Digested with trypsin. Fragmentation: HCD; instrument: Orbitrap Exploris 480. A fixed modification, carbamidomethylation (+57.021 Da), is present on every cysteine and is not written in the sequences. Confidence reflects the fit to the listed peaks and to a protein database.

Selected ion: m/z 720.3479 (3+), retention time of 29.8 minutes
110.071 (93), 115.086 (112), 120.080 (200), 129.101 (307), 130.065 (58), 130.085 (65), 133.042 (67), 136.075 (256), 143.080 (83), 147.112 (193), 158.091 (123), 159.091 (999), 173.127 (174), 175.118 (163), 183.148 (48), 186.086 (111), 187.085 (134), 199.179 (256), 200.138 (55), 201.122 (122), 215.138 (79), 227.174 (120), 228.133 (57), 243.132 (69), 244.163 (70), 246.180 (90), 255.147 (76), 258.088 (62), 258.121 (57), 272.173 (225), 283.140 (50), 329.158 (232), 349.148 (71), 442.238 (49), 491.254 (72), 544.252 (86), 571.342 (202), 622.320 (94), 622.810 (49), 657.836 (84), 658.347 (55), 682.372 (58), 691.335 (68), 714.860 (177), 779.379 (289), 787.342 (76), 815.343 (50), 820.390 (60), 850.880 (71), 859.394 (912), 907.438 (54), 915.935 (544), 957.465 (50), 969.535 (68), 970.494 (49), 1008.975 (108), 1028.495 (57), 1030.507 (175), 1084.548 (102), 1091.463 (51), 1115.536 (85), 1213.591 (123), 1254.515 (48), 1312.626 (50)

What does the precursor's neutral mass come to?
Mass (neutral) 2158.022 Da, computed as (m/z − 1.00728) × 3.

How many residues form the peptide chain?
19 amino acid residues.

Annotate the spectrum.
y1 +R = 175.12; y4 +TNT = 491.25; y6 +AE = 691.34; y9 +PIE = 1030.51; y11²⁺ +GR = 622.32; y12²⁺ +A = 657.84; y13²⁺ +N = 714.86; y14²⁺ +E = 779.38; y15²⁺ +C = 859.39; y16²⁺ +L = 915.94; y17²⁺ +W = 1008.98; b2 +AA = 143.08; b3 +W = 329.16; b4 +L = 442.24; y1-NH3 = 158.09; y15-NH3²⁺ = 850.88; a2 = 115.09; NA internal = 186.09; IE-CO internal = 215.14; IE internal = 243.13; AW internal = 258.12; Imm-C(cam) = 133.04; Imm-W = 159.09

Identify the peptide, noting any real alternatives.
AAWLCENAGRPIEAETNTR (prob. 99%)

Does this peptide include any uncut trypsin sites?
None present.